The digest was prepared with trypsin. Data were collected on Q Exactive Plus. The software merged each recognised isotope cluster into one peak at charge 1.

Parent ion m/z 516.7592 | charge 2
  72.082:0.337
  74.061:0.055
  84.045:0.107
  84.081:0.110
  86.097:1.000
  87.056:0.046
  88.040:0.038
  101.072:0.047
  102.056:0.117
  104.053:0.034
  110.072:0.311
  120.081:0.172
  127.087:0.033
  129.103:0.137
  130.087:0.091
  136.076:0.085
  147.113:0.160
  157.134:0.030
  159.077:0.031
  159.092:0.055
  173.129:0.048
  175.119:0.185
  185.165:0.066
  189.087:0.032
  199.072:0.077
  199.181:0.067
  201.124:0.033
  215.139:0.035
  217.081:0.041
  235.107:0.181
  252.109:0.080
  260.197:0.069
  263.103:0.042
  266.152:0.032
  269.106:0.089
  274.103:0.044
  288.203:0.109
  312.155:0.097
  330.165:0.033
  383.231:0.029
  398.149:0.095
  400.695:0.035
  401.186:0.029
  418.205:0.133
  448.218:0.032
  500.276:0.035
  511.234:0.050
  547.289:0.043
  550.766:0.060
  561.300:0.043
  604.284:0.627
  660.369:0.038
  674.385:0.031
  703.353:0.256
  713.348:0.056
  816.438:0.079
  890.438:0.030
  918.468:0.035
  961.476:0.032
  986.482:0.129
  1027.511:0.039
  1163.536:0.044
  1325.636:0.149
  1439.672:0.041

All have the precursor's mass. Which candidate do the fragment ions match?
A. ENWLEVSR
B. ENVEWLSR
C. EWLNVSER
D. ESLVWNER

ESLVWNER, labeled D. b and y ions with a match: 1 for A, 1 for B, 1 for C and 7 for D.

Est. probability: 99%
Fragment annotation: 86.097 -> immonium L/I, 604.284 -> y4, 72.082 -> immonium V, 703.353 -> y5, 175.119 -> y1, 418.205 -> y3, 102.056 -> a1, 84.045 -> immonium E-H2O, 312.155 -> b3-H2O, 816.438 -> y6, 199.072 -> b2-H2O, 159.092 -> immonium W, 173.129 -> internal-SL-CO, 87.056 -> immonium N, 217.081 -> b2, 330.165 -> b3, 201.124 -> internal-SL, 189.087 -> a2